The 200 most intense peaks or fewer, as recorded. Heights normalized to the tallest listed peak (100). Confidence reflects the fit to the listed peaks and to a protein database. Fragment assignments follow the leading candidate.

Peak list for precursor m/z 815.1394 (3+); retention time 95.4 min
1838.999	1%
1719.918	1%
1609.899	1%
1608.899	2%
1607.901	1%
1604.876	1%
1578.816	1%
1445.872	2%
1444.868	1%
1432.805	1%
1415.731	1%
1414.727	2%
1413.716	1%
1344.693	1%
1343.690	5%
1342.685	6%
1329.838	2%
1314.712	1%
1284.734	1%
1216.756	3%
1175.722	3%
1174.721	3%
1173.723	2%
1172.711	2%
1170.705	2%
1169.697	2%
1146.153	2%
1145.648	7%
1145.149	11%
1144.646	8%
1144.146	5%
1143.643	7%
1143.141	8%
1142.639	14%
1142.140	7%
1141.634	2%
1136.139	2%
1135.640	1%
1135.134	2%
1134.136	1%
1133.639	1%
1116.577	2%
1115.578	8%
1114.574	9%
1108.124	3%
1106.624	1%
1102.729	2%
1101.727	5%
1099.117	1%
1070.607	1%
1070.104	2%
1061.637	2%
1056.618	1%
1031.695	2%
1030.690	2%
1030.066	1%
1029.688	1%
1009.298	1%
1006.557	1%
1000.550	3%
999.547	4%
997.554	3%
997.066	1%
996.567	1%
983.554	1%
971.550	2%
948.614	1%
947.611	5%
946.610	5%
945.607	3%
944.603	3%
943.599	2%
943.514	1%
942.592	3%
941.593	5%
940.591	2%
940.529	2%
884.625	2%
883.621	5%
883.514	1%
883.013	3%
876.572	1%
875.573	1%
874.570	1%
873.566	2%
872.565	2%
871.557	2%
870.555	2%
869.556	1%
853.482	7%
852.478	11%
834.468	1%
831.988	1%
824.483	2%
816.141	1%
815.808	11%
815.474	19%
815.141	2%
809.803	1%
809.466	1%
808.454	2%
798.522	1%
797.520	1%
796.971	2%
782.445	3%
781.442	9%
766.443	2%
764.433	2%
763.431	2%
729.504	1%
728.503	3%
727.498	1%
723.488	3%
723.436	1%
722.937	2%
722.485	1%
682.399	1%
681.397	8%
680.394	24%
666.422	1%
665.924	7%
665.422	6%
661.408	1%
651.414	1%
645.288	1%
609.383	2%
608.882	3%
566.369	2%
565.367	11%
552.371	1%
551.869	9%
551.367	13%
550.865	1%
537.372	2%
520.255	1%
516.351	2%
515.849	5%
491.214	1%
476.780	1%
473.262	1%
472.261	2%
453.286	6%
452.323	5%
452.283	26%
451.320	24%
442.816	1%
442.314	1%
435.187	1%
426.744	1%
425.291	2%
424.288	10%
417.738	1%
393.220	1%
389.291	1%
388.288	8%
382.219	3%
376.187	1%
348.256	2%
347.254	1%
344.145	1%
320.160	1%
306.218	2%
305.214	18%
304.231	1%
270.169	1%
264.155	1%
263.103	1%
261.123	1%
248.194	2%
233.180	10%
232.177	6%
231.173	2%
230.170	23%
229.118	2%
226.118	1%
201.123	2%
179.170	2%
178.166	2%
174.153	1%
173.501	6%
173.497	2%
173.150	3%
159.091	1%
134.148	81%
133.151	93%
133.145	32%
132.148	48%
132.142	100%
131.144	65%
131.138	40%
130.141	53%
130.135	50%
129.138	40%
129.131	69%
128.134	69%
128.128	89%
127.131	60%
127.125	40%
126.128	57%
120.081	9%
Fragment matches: 451.320 [y1 +K[TMTpro]]; 883.621 [y2 +K[TMTpro]]; 442.314 [y2^2+]; 1030.690 [y3 +F]; 515.849 [y3^2+]; 1101.727 [y4 +A]; 551.367 [y4^2+]; 1216.756 [y5 +D]; 608.882 [y5^2+]; 1329.838 [y6 +L]; 665.422 [y6^2+]; 1444.868 [y7 +D]; 722.937 [y7^2+]; 831.988 [y9^2+ +AF]; 996.567 [y12^2+ +LDT]; 452.283 [b1 +[TMTpro]-F]; 565.367 [b2 +L]; 680.394 [b3 +D]; 781.442 [b4 +T]; 852.478 [b5 +A]; 999.547 [b6 +F]; 1114.574 [b7 +D]; 1342.685 [b9 +LD]; 1413.716 [b10 +A]; 763.431 [b4-H2O]; 834.468 [b5-H2O]; 424.288 [a1]; 537.372 [a2]; 824.483 [a5]; 971.550 [a6]; 815.141 [prec^3+]; 201.123 [int LD-CO]; 229.118 [int LD]; 263.103 [int FD]; 320.160 [int TAF]; 344.145 [int DLD]; 376.187 [int FDL]; 435.187 [int DTAF]; 491.214 [int FDLD]; 651.414 [int AFK[TMTpro]]; 766.443 [int DAFK[TMTpro]]; 120.081 [imm(F)]; 305.214 [cleaved tag]; 126.128 [reporter ion]; 127.125 [reporter ion]; 127.131 [reporter ion]; 128.128 [reporter ion]; 128.134 [reporter ion]; 129.131 [reporter ion]; 129.138 [reporter ion]; 130.135 [reporter ion]; 130.141 [reporter ion]; 131.138 [reporter ion]; 131.144 [reporter ion]; 132.142 [reporter ion]; 132.148 [reporter ion]; 133.145 [reporter ion]; 133.151 [reporter ion]; 134.148 [reporter ion]; 306.218 [cleaved tag isotope]; 425.291 [a1 isotope]; 442.816 [y2^2+ isotope]; 452.323 [y1 isotope]; 453.286 [b1 isotope]; 516.351 [y3^2+ isotope]; 551.869 [y4^2+ isotope]; 552.371 [y4^2+ 2nd isotope]; 566.369 [b2 isotope]; 609.383 [y5^2+ isotope]; 665.924 [y6^2+ isotope]; 666.422 [y6^2+ 2nd isotope]; 681.397 [b3 isotope]; 682.399 [b3 2nd isotope]; 723.436 [y7^2+ isotope]; 764.433 [b4-H2O isotope]; 782.445 [b4 isotope]; 853.482 [b5 isotope]; 884.625 [y2 isotope]; 997.066 [y12^2+ isotope]; 1000.550 [b6 isotope]; 1031.695 [y3 isotope]; 1102.729 [y4 isotope]; 1115.578 [b7 isotope]; 1116.577 [b7 2nd isotope]; 1343.690 [b9 isotope]; 1344.693 [b9 2nd isotope]; 1445.872 [y7 isotope]
Top hit: [TMTpro]-FLDTAFDLDAFK[TMTpro]K[TMTpro], 99%
Modifications: a TMTpro tag on the N-terminus, a TMTpro tag on K12 and a TMTpro tag on K13
Theoretical neutral mass: 2442.3980 Da
Precursor error: -0.7 ppm
Matched intensity: 81%
Bond coverage: 12 of 12
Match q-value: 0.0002
Protein match: 2-oxoglutarate dehydrogenase complex component E1 (Ogdh, Q5XI78)
Residues: 1009-1021
Taxon: Rattus norvegicus
Neutral mass: 2442.396 Da
Order taken from the database: none

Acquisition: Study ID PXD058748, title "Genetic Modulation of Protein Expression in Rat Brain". Sample organism: Rattus norvegicus. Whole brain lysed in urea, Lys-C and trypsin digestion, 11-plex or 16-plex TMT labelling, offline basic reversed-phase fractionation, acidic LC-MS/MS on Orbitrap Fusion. Sample details: material: whole brain. Protein digestion was performed with trypsin. The measurements used Orbitrap Fusion as the mass spectrometer and HCD for fragmentation.